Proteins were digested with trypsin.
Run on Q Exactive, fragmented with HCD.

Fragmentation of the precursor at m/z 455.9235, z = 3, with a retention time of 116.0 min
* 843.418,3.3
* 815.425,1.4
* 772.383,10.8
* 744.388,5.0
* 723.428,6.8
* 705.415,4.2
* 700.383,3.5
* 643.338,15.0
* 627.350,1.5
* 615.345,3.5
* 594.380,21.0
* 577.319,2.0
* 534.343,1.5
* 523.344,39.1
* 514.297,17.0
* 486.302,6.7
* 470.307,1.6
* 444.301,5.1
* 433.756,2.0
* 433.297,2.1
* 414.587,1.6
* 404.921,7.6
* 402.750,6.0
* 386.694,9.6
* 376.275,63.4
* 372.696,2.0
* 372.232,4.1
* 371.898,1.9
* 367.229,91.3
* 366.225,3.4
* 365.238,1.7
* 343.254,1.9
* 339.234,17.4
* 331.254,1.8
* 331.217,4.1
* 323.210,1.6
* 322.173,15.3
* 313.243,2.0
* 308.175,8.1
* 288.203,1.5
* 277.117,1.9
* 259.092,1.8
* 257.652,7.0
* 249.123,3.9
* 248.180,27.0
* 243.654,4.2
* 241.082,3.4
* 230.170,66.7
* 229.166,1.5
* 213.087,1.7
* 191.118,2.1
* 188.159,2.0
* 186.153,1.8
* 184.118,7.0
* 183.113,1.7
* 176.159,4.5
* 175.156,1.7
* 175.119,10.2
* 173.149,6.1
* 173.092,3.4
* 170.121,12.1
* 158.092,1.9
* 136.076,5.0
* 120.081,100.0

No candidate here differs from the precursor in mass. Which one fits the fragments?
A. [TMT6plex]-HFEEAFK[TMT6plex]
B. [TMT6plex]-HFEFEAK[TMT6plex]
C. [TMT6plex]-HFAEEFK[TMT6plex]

A fits best.

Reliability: 99%
Marked peaks: 120.081 immonium F; 184.118 b1++; 230.170 whole tag; 241.082 int(EE-H2O); 249.123 int(FE-CO); 257.652 b2++; 259.092 int(EE); 277.117 int(FE); 322.173 b3++; 339.234 a1+; 367.229 b1+; 376.275 y1+; 386.694 b4++; 486.302 a2+; 514.297 b2+; 523.344 y2+; 594.380 y3+; 615.345 a3+; 643.338 b3+; 705.415 y4-H2O+; 723.428 y4+; 744.388 a4+; 772.383 b4+; 815.425 a5+; 843.418 b5+